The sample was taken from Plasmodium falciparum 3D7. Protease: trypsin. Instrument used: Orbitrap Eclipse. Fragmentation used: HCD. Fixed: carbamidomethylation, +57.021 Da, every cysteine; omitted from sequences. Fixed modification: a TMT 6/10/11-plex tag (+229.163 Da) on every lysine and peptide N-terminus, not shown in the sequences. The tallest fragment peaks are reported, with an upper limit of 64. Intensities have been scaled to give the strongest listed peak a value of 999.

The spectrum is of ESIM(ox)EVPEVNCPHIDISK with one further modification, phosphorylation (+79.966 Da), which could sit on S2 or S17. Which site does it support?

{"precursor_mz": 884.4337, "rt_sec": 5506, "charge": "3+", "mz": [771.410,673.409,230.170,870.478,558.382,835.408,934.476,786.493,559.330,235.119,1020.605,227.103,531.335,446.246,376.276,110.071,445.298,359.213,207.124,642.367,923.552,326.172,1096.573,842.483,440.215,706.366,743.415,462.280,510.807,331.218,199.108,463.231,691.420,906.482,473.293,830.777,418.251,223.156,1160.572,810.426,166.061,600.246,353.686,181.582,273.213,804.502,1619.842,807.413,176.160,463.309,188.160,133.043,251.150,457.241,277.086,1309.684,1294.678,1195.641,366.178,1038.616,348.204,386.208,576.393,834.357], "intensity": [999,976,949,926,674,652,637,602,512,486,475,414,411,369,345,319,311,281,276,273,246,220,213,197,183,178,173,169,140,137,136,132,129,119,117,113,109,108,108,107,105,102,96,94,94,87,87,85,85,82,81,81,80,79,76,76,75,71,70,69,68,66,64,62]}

The modification lies on S17, hence ESIM(ox)EVPEVNCPHIDIS(ph)K. Localization to S17 is in line with b3 at 559.330, b5 at 835.408 and b6 at 934.476; localization to S2 is not.

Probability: 0.99
Ion assignments: y1 376.28, b1 359.21, b2 446.25, b3 559.33, b4 706.37, b5 835.41, b6 934.48, b8 1160.57, y2-98 445.30, y2-98^2 223.16, y3-98 558.38, y4-98 673.41, y5-98 786.49, y6-98 923.55, y6-98^2 462.28, y7-98 1020.61, y7-98^2 510.81, y9-98 1294.68, y12-98 1619.84, y12-98^2 810.43, b4-64 642.37, b5-64 771.41, b6-64 870.48, b8-64 1096.57, b9-64 1195.64, b10-64 1309.68, a1 331.22, a2 418.25, a3 531.34, a5 807.41, a6 906.48, int. PE-28 199.11, int. PH-28 207.12, int. PE 227.10, int. PH 235.12, int. HI 251.15, int. M(ox)E 277.09, int. EVP 326.17, int. PHI 348.20, int. HID 366.18, int. PEVN 440.22, int. PHID 463.23, int. PEVNC 600.25, immonium H 110.07, immonium C(cam) 133.04, whole tag 230.17